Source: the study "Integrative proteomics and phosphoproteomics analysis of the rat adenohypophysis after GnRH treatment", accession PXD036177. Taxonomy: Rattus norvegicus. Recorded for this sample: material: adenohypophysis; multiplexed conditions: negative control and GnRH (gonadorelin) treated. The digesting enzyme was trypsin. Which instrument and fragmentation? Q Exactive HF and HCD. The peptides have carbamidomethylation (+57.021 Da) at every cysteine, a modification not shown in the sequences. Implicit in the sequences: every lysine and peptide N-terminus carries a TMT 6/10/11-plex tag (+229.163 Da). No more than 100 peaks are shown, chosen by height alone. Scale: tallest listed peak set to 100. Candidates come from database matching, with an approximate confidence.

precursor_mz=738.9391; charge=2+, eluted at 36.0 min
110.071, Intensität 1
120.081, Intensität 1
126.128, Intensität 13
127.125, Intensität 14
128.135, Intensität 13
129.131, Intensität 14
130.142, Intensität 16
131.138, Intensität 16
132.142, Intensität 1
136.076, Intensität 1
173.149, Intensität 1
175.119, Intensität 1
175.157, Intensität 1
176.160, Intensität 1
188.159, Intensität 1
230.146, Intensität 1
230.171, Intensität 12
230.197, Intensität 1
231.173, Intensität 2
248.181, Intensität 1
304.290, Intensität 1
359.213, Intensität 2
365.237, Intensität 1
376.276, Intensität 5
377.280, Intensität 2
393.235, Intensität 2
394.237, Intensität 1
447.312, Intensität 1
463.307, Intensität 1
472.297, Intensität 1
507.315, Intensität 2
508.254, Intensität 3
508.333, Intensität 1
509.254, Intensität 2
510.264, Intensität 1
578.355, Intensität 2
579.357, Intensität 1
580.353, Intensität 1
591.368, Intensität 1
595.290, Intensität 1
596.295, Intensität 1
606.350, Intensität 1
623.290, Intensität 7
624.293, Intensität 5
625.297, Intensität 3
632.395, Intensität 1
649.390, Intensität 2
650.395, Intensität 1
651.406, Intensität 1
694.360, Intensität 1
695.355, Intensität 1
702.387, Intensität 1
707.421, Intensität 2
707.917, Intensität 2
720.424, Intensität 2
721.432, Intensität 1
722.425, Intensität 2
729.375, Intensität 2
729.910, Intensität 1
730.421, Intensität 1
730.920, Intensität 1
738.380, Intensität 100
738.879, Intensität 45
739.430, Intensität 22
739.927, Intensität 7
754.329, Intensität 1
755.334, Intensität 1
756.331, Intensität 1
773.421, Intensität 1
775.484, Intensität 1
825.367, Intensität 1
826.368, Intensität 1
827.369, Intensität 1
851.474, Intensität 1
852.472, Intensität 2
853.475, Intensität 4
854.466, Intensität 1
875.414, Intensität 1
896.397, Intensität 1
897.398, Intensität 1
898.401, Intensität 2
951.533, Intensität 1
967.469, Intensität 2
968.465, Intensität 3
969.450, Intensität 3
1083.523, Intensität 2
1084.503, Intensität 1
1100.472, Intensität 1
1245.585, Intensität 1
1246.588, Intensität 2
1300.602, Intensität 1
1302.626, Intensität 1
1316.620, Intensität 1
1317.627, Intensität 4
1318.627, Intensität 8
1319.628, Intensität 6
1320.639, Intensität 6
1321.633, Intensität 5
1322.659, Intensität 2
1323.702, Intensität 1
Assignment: ELTEALNTK
Chance of being right: 90%
Also possible: -
Chemical formula: C59[13C]8H115N13[15N]2O21; Calculated mass: 1475.8601 Da; Matched intensity: 27%; Cleavages seen: 6 of 8; From protein: Frataxin, mitochondrial (Fxn, D3ZYW7); Species: Rattus norvegicus; Stretches of unproven order: T3-E4, N7-T8
Labelled peaks:
reporter ion: 126.128
reporter ion: 127.125
reporter ion: 128.135
reporter ion: 129.131
reporter ion: 130.142
reporter ion: 131.138
reporter ion 13C: 132.142
tag ion: 230.171
tag ion 13C: 231.173
b1: 359.213
y1: 376.276
y1 13C: 377.280
b2: 472.297
y3: 591.368
b4: 702.387
parent-NH3++: 730.421
parent-NH3++ 13C: 730.920
b5: 773.421
y5: 775.484
Looks chimeric with: YDDMAAAMK [z=2] - y2 507.315, y3 578.355, b3 623.290, y4 649.390, y5 720.424, b4 754.329, b5 825.367, y6 851.474, b6 896.397